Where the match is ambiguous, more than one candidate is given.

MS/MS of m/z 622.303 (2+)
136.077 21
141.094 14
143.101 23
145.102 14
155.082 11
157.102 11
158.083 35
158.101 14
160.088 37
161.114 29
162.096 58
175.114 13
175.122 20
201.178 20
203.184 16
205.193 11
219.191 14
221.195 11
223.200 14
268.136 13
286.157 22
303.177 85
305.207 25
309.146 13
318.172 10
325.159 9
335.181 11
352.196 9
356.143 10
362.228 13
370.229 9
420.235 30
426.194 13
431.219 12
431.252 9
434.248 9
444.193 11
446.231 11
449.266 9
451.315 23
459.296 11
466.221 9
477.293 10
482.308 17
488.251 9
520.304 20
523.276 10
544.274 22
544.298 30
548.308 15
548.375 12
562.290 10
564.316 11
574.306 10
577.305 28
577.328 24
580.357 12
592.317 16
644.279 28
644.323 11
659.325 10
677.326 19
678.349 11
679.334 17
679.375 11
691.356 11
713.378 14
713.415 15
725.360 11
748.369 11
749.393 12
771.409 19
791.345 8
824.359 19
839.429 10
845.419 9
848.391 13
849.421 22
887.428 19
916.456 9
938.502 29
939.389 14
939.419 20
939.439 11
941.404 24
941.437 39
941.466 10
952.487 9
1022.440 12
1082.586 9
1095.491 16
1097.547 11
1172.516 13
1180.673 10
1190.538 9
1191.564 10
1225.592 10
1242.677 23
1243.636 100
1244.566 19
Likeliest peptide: [iTRAQ8plex]-DQMFDQR
Conf.: 90%
Mods: an iTRAQ 8-plex tag on the N-terminus; Elemental formula: C45[13C]7H82N15[15N]O17S; Share of listed intensity explained: 14%; Bonds covered: 5 of 6; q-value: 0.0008; Source protein: peptidylprolyl isomerase (FKBP4, A0ABI7Z705); Residues: 180-186; Order not fixed by the main ion series: F4-D5
Peaks accounted for: {"175.122": "y1", "303.177": "y2", "420.235": "b1", "520.304": "a2", "548.308": "b2", "679.334": "b3", "824.359": "y6", "941.437": "b5"}

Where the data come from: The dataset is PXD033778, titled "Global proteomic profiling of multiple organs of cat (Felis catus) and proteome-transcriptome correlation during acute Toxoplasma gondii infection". The specimen is from Felis catus. Experimental condition: time: 7 days post-infection. Protein digestion was performed with trypsin. Mass spectrometer used: TripleTOF 5600.